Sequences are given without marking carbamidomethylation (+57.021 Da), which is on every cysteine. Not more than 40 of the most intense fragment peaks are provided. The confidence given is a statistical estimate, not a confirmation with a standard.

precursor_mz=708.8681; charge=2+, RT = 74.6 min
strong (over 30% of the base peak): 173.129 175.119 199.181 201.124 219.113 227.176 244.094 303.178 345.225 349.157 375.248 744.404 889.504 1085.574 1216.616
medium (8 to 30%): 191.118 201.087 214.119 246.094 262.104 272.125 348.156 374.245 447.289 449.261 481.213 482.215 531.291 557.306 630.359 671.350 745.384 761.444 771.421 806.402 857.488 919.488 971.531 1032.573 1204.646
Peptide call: TVMNNINVLDQR (0.99)
PTMs: none | Chemical formula: C58H101N19O20S | Calculated monoisotopic mass: 1415.7191 Da | Precursor mass error: +1.8 ppm | Cleavages seen: 9 of 11 | Order not shown by the fragments: T1-V2, L9-D10
Ions assigned:
173.13,a2
303.18,y2
744.40,y6
201.12,b2
1216.62,y10
244.09,internal-DQ
1085.57,y9
175.12,y1
971.53,y8
857.49,y7
531.29,y4
214.12,internal-NV
630.36,y5

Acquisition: Species: Bombyx mori. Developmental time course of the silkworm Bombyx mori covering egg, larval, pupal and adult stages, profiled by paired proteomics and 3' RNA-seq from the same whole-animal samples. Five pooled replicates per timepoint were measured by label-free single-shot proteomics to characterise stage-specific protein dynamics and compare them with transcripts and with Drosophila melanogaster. The sample: material: whole animal; time: pupa, day 3 post-pupation; stage: pupa. The enzyme used for digestion was trypsin. Mass spectrometer Orbitrap Exploris 480, fragmentation HCD.